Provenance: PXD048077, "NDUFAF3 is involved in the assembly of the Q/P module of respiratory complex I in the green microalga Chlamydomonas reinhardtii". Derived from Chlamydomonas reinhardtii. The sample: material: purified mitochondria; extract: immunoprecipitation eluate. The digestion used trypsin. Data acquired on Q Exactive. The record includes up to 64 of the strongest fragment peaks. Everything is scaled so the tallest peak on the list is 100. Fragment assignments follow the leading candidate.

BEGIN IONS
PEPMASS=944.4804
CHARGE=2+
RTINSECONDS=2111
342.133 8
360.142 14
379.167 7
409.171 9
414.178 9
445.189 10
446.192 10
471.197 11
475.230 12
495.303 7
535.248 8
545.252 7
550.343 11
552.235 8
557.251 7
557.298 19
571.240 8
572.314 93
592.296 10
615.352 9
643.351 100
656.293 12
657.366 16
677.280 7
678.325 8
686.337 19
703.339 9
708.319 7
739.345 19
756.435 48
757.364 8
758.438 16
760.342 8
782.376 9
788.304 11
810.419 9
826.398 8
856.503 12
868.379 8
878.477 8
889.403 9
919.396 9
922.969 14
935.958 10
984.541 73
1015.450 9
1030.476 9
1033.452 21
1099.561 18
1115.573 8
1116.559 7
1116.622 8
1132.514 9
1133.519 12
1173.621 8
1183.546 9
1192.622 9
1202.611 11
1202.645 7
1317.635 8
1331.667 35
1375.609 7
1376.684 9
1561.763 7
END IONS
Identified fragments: 572.314 y6, 643.351 y7, 756.435 y8, 984.541 y10, 1115.573 y11, 1202.611 y12, 1331.667 y13, 1561.763 y15, 557.298 b5, 686.337 b6, 1033.452 b9, 1132.514 b10, 1015.450 b9-H2O, 935.958 p-NH3²⁺, 360.142 int. TEE, 1133.519 b10 isotope
Best hit: VQVTEESMEVLAPAASAR (99%)
Calculated monoisotopic mass: 1886.9408 Da
Error: +2.9 ppm
Share of listed intensity explained: 52%
Backbone bonds with an ion: 9 of 17
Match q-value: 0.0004
Protein: Methyltransferase domain-containing protein (CHLRE_09g389200v5, A0A2K3DDM0)
Position in protein: 243-260
Protein's organism: Chlamydomonas reinhardtii
Order taken from the database: V1-V3, T4-E5, P13-R18